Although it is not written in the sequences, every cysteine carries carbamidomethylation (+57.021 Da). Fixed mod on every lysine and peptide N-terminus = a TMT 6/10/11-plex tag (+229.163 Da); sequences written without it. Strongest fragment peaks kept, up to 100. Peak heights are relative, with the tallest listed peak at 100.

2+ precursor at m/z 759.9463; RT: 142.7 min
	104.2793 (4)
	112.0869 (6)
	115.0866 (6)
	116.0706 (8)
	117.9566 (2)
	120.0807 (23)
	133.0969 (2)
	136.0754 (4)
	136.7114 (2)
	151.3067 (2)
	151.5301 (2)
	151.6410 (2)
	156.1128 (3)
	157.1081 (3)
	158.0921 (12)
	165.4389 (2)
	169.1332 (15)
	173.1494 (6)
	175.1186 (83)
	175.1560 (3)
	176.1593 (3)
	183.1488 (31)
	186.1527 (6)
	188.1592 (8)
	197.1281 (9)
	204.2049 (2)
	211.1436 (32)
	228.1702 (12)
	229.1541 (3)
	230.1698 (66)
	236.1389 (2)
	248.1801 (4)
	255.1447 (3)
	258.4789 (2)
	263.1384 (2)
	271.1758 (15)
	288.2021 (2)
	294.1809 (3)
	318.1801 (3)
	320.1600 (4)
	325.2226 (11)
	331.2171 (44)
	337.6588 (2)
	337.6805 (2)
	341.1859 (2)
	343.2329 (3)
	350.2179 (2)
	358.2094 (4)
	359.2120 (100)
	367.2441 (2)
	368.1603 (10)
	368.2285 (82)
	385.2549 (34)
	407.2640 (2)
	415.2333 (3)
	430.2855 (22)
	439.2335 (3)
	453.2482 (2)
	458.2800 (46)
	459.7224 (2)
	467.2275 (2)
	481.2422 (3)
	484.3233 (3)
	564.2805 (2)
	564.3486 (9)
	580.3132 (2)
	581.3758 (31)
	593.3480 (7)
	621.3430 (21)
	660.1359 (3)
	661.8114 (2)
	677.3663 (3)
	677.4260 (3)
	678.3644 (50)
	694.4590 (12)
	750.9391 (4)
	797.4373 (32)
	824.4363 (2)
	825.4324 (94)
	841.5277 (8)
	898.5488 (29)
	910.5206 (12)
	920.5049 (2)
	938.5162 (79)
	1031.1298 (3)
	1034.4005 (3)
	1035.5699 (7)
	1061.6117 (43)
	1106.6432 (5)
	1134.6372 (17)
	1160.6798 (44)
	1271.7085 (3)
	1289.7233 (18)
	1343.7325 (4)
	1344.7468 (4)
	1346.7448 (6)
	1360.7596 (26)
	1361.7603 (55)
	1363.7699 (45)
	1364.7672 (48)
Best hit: EVYGFLPVPLR
Match confidence: confident
PTMs: only the fixed ones; Elemental formula: C71[13C]4H116N15[15N]O17; Calculated mass: 1517.8809 Da; Protein's organism: Mus musculus
Assigned peaks: 112.09 imm(R-NH3); 120.08 imm(F); 136.08 imm(Y); 157.11 y1-H2O; 158.09 y1-NH3; 169.13 int(PV-CO); 175.12 y1; 183.15 int(LP-CO); 197.13 int(PV); 211.14 int(LP); 230.17 cleaved tag; 263.14 int(VY); 271.18 y2-NH3; 288.20 y2; 294.18 int(PVP); 318.18 int(GFL); 320.16 int(VYG); 331.22 a1; 358.21 int(FLP); 359.21 b1; 367.24 y3-H2O; 368.16 int(YGF); 368.23 y3-NH3; 385.25 y3; 407.26 int(LPVP); 415.23 int(GFLP); 430.29 a2; 458.28 b2; 467.23 int(VYGF); 481.24 int(YGFL); 484.32 y4; 564.35 y5-NH3; 581.38 y5; 593.35 a3; 621.34 b3; 677.43 y6-NH3; 678.36 b4; 694.46 y6; 750.94 precursor-H2O++; 797.44 a5; 825.43 b5; 841.53 y7; 898.55 y8; 910.52 a6; 920.50 b6-H2O; 938.52 b6; 1035.57 b7; 1061.61 y9; 1106.64 a8; 1134.64 b8; 1160.68 y10

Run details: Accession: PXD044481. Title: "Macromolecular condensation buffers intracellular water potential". This one is from Mus musculus. Experimental condition: material: primary lung fibroblasts; tmt channels: control, hypoosmotic, hyperosmotic, low temperature, high temperature (duplicates) mixed in one run. Proteolysis was carried out with trypsin. Fragmentation was carried out by HCD, with Q Exactive as the instrument.